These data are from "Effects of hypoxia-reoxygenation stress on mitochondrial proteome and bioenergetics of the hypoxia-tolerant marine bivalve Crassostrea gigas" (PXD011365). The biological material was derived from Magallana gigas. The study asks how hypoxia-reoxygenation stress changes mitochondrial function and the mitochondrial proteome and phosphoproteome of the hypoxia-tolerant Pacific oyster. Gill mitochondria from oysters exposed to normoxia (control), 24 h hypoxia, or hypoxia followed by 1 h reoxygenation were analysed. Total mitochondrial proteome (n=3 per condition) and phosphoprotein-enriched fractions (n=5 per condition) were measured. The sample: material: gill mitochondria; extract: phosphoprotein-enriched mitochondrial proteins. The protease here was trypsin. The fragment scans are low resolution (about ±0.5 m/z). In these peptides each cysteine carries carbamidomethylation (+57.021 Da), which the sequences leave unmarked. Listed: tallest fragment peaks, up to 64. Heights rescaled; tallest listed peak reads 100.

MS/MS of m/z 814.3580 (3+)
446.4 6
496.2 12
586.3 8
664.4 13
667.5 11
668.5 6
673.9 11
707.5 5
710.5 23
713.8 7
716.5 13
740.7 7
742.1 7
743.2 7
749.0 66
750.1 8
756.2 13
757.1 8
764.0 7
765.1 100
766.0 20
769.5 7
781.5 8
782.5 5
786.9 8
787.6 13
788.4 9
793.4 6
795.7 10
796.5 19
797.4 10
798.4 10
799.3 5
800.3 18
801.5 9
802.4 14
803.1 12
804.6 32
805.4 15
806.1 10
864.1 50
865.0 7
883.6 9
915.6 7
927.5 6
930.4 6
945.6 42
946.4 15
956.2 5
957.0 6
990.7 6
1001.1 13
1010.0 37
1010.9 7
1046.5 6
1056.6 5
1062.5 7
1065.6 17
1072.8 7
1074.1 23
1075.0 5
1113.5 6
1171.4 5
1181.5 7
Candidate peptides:
1. FFQEYTEPDENSSGSQVPSHR	0.90
PTMs: none | Chemical formula: C105H149N29O39 | Matched intensity: 31% | Residues the ladder does not order: T6-E7, P8-V17, P18-R21
Ions assigned: 496.2 [y4], 673.9 [y18³⁺], 716.5 [y19³⁺], 749.0 [y14²⁺], 793.4 [y7-NH3], 864.1 [y16²⁺], 927.5 [b7-H2O], 945.6 [y17²⁺], 1001.1 [y18-H2O²⁺], 1010.0 [y18²⁺], 1074.1 [y19²⁺]